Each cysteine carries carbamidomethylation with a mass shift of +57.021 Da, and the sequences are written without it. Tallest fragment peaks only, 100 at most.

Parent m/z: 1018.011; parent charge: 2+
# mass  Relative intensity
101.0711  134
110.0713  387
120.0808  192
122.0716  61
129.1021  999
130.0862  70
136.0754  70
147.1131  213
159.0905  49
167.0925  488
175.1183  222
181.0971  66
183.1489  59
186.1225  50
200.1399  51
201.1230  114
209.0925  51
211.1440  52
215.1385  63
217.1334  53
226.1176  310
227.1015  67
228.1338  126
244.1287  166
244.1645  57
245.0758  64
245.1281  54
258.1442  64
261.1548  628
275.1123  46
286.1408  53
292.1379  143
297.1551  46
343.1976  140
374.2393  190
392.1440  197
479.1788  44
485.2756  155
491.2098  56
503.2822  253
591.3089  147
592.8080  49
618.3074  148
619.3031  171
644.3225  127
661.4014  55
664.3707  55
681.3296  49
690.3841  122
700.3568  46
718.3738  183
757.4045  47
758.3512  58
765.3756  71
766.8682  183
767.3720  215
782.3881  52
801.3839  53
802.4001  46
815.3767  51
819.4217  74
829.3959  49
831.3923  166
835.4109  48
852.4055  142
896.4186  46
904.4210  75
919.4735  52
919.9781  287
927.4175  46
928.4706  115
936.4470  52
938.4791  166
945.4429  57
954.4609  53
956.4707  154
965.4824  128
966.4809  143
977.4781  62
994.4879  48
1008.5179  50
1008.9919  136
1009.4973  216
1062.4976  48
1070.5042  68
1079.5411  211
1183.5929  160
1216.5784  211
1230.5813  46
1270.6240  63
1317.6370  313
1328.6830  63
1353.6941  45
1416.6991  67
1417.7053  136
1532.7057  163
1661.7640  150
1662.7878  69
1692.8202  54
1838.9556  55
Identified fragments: 147.11: y1, 261.15: y2, 374.24: y3, 503.28: y4, 618.31: y5, 765.38: y6, 852.41: y7, 965.48: y8, 1079.54: y9, 1216.58: y10, 1317.64: y11, 1416.70: y12, 782.39: y13++, 1692.82: y14, 904.42: y15++, 343.20: b3, 619.30: b5, 718.37: b6, 819.42: b7, 956.47: b8, 1183.59: b10, 1270.62: b11, 1417.71: b12, 766.87: b13++, 1661.76: b14, 831.39: b14++, 129.10: y1-H2O, 130.09: y1-NH3, 244.13: y2-NH3, 485.28: y4-H2O, 1062.50: y9-NH3, 945.44: y16-NH3++, 211.14: b2-NH3, 700.36: b6-H2O, 802.40: b7-NH3, 938.48: b8-H2O, 758.35: b13-NH3++, 936.45: b16-NH3++, 591.31: a5, 1008.99: parent-H2O++, 1009.50: parent-NH3++, 200.14: int(NL-CO), 201.12: int(VT), 228.13: int(NL), 245.08: int(DE), 392.14: int(DEF), 479.18: int(SFDE), 491.21: int(VDEF), 110.07: immonium H, 120.08: immonium F, 767.37: b13++ 13C, 966.48: y8 13C
Ranked matches: {"KVDEFVTHNLSFDEINK": "99%"}
Chemical formula: C91H139N23O30
Intensity explained: 67%
Backbone bonds with an ion: 15 of 16
Species: Homo sapiens
Observed mass: 2034.007 Da
Order not fixed by the main ion series: K1-V2

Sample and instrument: The sample was prepared from Homo sapiens. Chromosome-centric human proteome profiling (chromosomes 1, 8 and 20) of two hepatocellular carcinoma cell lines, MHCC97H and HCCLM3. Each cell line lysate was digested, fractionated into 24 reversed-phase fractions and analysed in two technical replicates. Sample conditions: run type: fraction series; strain: MHCC97H; material: cells; health: hepatocellular carcinoma; method: Q Exactive, data-dependent LC-MS/MS. Fragmentation | HCD.